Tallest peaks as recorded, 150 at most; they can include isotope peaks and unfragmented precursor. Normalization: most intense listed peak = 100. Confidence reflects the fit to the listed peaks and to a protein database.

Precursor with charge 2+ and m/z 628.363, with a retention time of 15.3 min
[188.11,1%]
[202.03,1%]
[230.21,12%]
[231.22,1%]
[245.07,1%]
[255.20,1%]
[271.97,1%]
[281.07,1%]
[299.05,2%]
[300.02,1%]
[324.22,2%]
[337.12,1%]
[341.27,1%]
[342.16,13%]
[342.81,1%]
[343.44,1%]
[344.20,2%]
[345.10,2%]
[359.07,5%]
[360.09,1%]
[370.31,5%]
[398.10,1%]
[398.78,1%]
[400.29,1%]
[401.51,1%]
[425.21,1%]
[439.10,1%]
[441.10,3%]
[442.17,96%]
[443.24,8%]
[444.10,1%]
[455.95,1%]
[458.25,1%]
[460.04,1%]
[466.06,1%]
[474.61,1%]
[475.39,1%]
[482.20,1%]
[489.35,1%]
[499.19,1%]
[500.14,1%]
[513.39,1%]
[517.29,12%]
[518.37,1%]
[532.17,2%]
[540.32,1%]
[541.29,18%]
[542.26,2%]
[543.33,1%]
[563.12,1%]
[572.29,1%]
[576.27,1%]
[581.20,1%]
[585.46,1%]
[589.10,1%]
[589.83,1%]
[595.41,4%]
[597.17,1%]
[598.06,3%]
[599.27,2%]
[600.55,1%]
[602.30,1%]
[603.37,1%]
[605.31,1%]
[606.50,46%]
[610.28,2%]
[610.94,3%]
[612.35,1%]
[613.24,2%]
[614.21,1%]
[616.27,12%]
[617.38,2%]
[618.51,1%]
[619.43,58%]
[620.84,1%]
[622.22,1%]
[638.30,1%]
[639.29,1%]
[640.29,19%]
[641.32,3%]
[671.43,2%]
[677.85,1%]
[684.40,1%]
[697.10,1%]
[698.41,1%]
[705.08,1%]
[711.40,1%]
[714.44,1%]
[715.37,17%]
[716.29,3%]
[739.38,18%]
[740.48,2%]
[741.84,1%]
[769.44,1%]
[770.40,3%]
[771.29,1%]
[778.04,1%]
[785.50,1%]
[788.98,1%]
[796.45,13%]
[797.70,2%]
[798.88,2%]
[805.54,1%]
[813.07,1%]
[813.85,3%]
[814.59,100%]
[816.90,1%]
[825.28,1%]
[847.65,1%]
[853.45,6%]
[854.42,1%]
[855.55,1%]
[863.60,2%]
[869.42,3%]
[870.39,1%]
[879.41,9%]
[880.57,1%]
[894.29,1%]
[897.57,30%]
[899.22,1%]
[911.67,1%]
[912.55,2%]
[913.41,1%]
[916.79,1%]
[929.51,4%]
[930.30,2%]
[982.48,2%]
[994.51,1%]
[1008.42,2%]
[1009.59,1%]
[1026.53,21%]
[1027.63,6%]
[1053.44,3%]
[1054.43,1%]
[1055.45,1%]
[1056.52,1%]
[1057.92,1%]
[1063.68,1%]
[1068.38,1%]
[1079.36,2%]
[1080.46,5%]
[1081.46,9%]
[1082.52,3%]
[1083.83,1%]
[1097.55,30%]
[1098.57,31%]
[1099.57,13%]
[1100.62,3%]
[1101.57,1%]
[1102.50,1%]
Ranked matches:
1. [+229.1629]-PDVVVGTPSR (99%)
Mods: a TMT 6/10/11-plex tag on the N-terminus
Chemical formula: C52[13C]4H95N14[15N]O17
Calculated mass: 1254.7135 Da
Intensity explained: 61%
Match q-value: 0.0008
Protein match: Probable ATP-dependent RNA helicase DDX56 (DDX56, Q9NY93)
Position in protein: 135-144
Taxon: Homo sapiens
Precursor neutral mass: 1254.711 Da
Assigned peaks: 359.07 is y(3)+, 517.29 is y(5)+, 616.27 is y(6)+, 715.37 is y(7)+, 814.59 is y(8)+, 929.51 is y(9)+, 442.17 is b(2)+, 541.29 is b(3)+, 640.29 is b(4)+, 739.38 is b(5)+, 796.45 is b(6)+, 897.57 is b(7)+, 1081.46 is b(9)+, 342.16 is y(3)-NH3+, 879.41 is b(7)-H2O+, 869.42 is a(7)+, 619.43 is p-H2O++, 360.09 is y(3)+ isotope, 443.24 is b(2)+ isotope, 518.37 is y(5)+ isotope, 542.26 is b(3)+ isotope, 617.38 is y(6)+ isotope, 641.32 is b(4)+ isotope, 716.29 is y(7)+ isotope, 740.48 is b(5)+ isotope, 880.57 is b(7)-H2O+ isotope, 1082.52 is b(9)+ isotope

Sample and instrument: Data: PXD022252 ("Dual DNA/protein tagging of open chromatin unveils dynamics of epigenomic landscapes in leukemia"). Origin (species): Homo sapiens. Biotin-labelled nuclear lysates enriched on streptavidin beads, on-bead LysC/trypsin digestion, TMT labelling, pooling, basic reversed-phase fractionation into 24 fractions; nanoLC on Accucore C18, Orbitrap Fusion with SPS-MS3 TMT quantification. Experimental condition: material: nuclear lysate; extract: streptavidin enrichment of biotin-tagged chromatin proteins. The protein sample was treated with trypsin for digestion. MS2 spectra: CID, acquired on LTQ Orbitrap. Expect fragment mass errors of up to 0.5 m/z.